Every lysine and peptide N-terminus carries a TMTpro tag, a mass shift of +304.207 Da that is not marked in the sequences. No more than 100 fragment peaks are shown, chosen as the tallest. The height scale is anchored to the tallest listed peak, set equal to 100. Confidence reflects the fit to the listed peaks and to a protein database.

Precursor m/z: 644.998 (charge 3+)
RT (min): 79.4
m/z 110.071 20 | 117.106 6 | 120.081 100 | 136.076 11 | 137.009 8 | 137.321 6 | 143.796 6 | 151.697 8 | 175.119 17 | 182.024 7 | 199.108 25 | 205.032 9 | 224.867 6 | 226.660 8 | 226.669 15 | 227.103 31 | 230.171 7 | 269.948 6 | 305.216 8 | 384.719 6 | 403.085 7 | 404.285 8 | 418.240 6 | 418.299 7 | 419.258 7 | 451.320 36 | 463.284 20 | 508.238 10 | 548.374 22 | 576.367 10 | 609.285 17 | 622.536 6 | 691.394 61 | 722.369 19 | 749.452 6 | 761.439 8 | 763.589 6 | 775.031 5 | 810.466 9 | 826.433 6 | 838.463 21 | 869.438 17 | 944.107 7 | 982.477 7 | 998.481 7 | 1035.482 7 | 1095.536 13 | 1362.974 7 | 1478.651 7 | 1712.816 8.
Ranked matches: {"GTIDFPEFLTMMAR": 0.99}
Theoretical neutral mass: 1931.9810 Da; Explained intensity: 59%; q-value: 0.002; Protein match: Calmodulin-1 (CALM1, P0DP23); Location: 62-75; Residues whose order the peaks leave open: G1-T2, M11-A13
Labelled peaks:
| m/z | ion |
|---|---|
| 120.08 | immonium F |
| 691.39 | b4 |
| 227.10 | PE internal |
| 199.11 | PE-CO internal |
| 548.37 | a3 |
| 838.46 | b5 |
| 463.28 | b2 |
| 722.37 | y6 |
| 609.29 | y5 |
| 869.44 | y7 |
| 175.12 | y1 |
| 1095.54 | y9 |
| 576.37 | b3 |
| 508.24 | y4 |
| 810.47 | a5 |
| 305.22 | intact tag |
| 998.48 | y8 |

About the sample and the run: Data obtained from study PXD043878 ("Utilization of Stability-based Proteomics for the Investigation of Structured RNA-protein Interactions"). The origin of the sample is Homo sapiens. Digestion: trypsin. Fragmentation: HCD; instrument: Orbitrap Exploris 480.